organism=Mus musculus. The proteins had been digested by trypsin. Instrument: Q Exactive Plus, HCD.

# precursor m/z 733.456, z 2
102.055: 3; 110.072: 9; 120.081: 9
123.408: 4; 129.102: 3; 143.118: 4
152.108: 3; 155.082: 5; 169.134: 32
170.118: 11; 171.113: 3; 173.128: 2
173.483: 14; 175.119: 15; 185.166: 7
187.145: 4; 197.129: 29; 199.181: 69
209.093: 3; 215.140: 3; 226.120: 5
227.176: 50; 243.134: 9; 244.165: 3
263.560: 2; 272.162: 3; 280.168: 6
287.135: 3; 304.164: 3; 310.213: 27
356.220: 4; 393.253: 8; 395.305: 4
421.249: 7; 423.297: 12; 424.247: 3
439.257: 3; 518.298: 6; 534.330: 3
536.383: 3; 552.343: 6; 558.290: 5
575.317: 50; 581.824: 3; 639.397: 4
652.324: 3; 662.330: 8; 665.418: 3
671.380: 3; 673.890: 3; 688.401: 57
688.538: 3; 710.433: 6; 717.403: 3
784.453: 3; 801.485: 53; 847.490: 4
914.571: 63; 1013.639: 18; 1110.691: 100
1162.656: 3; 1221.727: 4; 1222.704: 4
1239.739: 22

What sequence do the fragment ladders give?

A precursor at m/z 733.456 with charge 2+ means a neutral mass of 1464.897 Da.

Starting from water plus a proton (19.018), the y series reads from the C-terminus:
y1 175.119: +156.101 = R
y2 304.164: +129.045 = E
y(n) 518.298: +214.134 = perhaps L/I + T (order unknown)
y(n) 575.317: +57.019 = G
y(n) 688.401: +113.084 = L/I
y(n) 801.485: +113.084 = L/I
y(n) 914.571: +113.086 = L/I
y(n) 1013.639: +99.068 = V
y(n) 1110.691: +97.052 = P
y(n) 1239.739: +129.048 = E
Remaining mass between the last y ion and MH+: 226.17 = possibly L/I + L/I

b series, read from the N-terminus, starting from a proton (1.007):
b2 227.176: +226.169 = possibly L/I + L/I
b3 356.220: +129.044 = E
b5 552.343: +196.123 = perhaps P + V (order unknown)

Sequence with mass gaps: (226.169 Da)EPVLLLG(214.134 Da)ER. Any L could be I.

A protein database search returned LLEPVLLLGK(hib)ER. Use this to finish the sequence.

Gap 226.169 -> LL (226.168)
Gap 214.134 -> K(hib) (214.132)
Its calculated mass is 1464.892 Da, and the precursor gives 1464.897.

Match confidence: 0.90
Fragment assignments:
imm. E: 102.055
LG-CO internal: 143.118
PV-CO internal: 169.134
LG internal: 171.113
y(1)+: 175.119
PV internal: 197.129
a(2)+: 199.181
LE-CO internal: 215.140
b(2)+: 227.176
LE internal: 243.134
GK(hib)-CO internal: 244.165
GK(hib) internal: 272.162
y(2)-NH3+: 287.135
y(2)+: 304.164
PVL internal: 310.213
b(3)+: 356.220
PVLL internal: 423.297
LEPV internal: 439.257
y(3)+: 518.298
b(5)-H2O+: 534.330
PVLLL internal: 536.383
b(5)+: 552.343
y(4)-NH3+: 558.290
y(4)+: 575.317
y(5)-NH3+: 671.380
y(5)+: 688.401
y(6)-NH3+: 784.453
y(6)+: 801.485
y(7)+: 914.571
y(8)+: 1013.639
y(9)+: 1110.691
y(10)-H2O+: 1221.727
y(10)-NH3+: 1222.704
y(10)+: 1239.739